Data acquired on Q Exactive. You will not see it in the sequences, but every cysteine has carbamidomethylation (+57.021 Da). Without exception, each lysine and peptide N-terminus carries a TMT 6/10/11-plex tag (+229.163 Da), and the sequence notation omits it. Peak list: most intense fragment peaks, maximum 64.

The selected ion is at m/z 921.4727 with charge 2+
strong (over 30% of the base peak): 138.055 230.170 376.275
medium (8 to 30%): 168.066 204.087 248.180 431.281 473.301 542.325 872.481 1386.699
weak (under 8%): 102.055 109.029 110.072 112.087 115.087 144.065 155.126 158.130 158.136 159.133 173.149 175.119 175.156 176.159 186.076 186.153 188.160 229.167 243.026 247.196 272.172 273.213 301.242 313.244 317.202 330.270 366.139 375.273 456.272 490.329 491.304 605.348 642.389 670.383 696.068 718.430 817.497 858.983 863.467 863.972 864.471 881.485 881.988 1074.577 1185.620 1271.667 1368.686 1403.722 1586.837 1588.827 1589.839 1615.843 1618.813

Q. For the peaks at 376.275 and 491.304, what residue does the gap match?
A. Delta = 115.029; match: aspartate (D) (residue mass 115.027).

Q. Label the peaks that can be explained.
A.
112.087: Imm-R-NH3
230.170: intact tag
317.202: b1
376.275: y1
456.272: b2-NH3
473.301: b2
491.304: y2
542.325: b3-H3PO4
605.348: y3
670.383: b4-H3PO4
718.430: y4
817.497: y5
872.481: parent-H3PO4(2+)
1074.577: y7
1185.620: y8-NH3
1271.667: y9-H3PO4
1368.686: b10-H3PO4

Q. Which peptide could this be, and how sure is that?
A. SRS[+79.9663]QPCVLNDK 99%

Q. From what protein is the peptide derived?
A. Protein FAM53B (FAM53B, Q14153), residues 266 to 276.

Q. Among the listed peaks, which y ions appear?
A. y1, y2, y3, y4, y5 and y7.

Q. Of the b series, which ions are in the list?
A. b1 and b2.

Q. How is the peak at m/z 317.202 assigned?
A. The peak at m/z 317.202 is assigned to b1, which represents the first residue (S), charge 1+.